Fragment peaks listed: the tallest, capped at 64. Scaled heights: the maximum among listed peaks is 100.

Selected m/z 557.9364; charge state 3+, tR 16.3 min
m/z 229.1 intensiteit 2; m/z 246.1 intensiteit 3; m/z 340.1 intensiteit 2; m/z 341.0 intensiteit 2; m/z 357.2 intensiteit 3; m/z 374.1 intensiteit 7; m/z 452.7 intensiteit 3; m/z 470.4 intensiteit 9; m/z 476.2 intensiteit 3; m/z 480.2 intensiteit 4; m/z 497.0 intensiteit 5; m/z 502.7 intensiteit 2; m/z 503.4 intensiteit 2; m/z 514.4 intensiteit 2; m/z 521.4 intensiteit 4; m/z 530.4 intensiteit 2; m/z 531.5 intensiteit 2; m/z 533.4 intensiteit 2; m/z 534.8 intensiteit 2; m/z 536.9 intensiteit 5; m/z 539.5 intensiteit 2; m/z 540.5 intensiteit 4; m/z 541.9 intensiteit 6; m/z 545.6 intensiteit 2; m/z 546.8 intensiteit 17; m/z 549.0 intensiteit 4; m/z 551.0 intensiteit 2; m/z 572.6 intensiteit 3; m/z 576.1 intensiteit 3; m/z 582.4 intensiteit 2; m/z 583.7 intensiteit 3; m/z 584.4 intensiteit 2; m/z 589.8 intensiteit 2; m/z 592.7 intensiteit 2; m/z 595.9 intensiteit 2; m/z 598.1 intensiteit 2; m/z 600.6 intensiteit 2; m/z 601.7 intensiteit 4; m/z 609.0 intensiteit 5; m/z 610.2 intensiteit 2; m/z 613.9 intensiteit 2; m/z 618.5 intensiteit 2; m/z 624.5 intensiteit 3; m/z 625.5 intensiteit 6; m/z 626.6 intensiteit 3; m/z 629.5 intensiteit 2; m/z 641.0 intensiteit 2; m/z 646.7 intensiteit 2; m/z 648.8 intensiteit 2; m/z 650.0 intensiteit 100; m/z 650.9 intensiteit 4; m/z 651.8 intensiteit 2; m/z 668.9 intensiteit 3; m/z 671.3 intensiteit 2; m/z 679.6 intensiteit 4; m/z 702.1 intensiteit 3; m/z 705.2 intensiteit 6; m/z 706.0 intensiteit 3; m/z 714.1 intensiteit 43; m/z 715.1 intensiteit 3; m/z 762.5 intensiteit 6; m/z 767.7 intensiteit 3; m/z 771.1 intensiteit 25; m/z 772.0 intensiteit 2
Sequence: MNQPELSYYGTGRR
Confidence in the match: high, 99%
Modified residues: none; Formula: C71H110N22O23S; Error: +2.3 ppm; Intensity explained: 51%; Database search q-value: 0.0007; Source protein: Small ribosomal subunit protein uS9 (rpsI, Q4A938); Measured neutral mass: 1670.787 Da
Peak identities: b(2) at 246.1 | b(3) at 374.1 | y(12)-H2O(3+) at 470.4 | y(11)(2+) at 650.0 | y(12)(2+) at 714.1 | y(13)(2+) at 771.1

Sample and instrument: Organisms in this study: Mesomycoplasma hyopneumoniae J and Mesomycoplasma hyopneumoniae 7448. Sample details: strain: 7448; treatment: control (no stress). The protease used was trypsin. Fragmentation by CID; spectra measured on LTQ Orbitrap Elite. Fragment m/z values are accurate only to about 0.5.